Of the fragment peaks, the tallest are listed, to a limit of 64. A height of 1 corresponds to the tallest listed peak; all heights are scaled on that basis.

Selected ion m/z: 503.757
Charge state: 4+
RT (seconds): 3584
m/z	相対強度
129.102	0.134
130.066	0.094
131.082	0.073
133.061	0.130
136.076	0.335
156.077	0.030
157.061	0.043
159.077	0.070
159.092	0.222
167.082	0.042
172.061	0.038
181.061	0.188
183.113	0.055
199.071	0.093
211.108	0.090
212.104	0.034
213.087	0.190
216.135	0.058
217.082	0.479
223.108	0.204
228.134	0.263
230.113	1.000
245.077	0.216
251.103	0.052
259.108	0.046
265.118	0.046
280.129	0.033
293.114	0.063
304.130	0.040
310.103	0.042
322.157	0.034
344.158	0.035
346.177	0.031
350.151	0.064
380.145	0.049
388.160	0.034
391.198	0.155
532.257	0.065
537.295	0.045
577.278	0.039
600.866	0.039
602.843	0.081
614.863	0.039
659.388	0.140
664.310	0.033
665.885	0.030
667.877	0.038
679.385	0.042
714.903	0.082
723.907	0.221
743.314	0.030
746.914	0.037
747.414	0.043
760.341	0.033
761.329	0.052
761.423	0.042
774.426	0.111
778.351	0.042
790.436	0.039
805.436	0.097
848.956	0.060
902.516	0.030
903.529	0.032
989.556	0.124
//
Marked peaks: y7+ 774.426; y8+ 902.516; y9+ 989.556; y11++ 602.843; y12++ 659.388; y13++ 723.907; y14++ 805.436; y14+++ 537.295; y15++ 848.956; b2+ 245.077; y13-H2O++ 714.903; a2+ 217.082; internal SYE 380.145; immonium Y 136.076; immonium W 159.092
Best match: DEASYELSKSKTARVAWA
Confidence: 99%
Other contenders: none
Modifications: none; Chemical formula: C88H138N24O30; Calculated mass: 2011.0011 Da; Matched intensity: 35%; Cleavages seen: 9 of 17; From protein: U5 small nuclear ribonucleoprotein 200 kDa helicase (LOC113505650, A0A7E5WTU0); Location: 75-92; Organism: Trichoplusia ni; Measured neutral mass: 2010.999 Da; Order not fixed by the main ion series: D1-E2, S8-K9, T12-A18

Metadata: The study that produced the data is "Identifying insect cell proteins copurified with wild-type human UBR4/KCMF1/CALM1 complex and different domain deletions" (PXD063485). Species sampled: Trichoplusia ni. Sample conditions: strain: High Five cells; material: purified recombinant human UBR4/KCMF1/CALM1 complex with copurified insect proteins; extract: HisTrap affinity and size-exclusion purification. Digestion protease: Asp-N. These are HCD spectra acquired on Orbitrap Exploris 480.